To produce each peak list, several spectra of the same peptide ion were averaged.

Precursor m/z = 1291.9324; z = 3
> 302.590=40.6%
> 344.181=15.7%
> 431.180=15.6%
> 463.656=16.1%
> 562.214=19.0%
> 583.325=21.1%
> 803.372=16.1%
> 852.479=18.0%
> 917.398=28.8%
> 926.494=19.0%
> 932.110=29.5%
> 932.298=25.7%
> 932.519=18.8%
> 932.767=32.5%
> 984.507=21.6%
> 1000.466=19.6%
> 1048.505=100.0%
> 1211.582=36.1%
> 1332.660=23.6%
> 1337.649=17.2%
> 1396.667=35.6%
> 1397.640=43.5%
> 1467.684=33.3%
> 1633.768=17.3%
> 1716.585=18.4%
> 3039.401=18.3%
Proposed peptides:
1) AEVM(ox)DVANAVLDGTDAVM(ox)LSAETAAGQYPSETVAAM(ox)AR (60%)
2) something unlisted (40%)
Peak assignments: b5 (562.214), b9 (917.398), y10-CH4SO (984.507), y10 (1048.505), y11 (1211.582), y13-CH4SO (1332.660), y13 (1396.667), y14 (1467.684)

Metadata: Species: Escherichia coli. MS2 fragmentation method: HCD.